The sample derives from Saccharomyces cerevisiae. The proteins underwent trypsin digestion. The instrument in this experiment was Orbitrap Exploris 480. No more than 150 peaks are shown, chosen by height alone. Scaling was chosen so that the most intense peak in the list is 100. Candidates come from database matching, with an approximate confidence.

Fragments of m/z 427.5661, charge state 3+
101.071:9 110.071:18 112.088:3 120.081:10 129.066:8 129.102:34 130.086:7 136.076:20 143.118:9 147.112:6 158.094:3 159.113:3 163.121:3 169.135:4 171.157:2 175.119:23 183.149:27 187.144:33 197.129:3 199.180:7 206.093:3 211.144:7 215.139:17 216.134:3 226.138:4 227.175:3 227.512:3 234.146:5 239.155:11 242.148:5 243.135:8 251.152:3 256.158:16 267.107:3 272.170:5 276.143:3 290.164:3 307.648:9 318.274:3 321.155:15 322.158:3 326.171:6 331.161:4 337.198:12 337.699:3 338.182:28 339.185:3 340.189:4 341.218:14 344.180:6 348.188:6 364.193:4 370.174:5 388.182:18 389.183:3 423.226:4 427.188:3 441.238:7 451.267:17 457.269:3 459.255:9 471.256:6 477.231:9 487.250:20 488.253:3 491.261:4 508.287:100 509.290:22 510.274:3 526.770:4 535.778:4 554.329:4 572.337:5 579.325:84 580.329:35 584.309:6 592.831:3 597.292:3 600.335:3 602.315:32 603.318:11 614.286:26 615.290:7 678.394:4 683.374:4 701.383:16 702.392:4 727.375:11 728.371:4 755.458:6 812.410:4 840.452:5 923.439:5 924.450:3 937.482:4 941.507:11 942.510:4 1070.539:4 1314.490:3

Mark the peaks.
ion	m/z
y1	147.112
y2	234.146
y3	348.188
y4	477.231
y5	614.286
y5^2+	307.648
y6	727.375
y6^2+	364.193
y7	840.452
y8	941.507
y8^2+	471.256
y9	1070.539
y9^2+	535.778
b2	211.144
b3	340.189
b4	441.238
b5	554.329
y1-18	129.102
y1-17	130.086
y2-18	216.134
y3-17	331.161
y9-18^2+	526.770
b4-18	423.226
a2	183.149
internal-LET-18	326.171
internal-LET	344.180
internal-LETL	457.269
immonium H	110.071
y5 M+1	615.290
y8 M+1	942.510

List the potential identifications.
PLETLIHENSK
Chance of being right: 0.99
Alternative assignments: none in contention

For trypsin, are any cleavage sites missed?
No, none.

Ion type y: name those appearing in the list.
y1, y2, y3, y4, y5, y6, y7, y8 and y9.

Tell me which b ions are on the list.
b2, b3, b4 and b5.

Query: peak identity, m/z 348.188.
m/z 348.188 is labelled y3, which refers to the last 3 residues (NSK), charge 1+.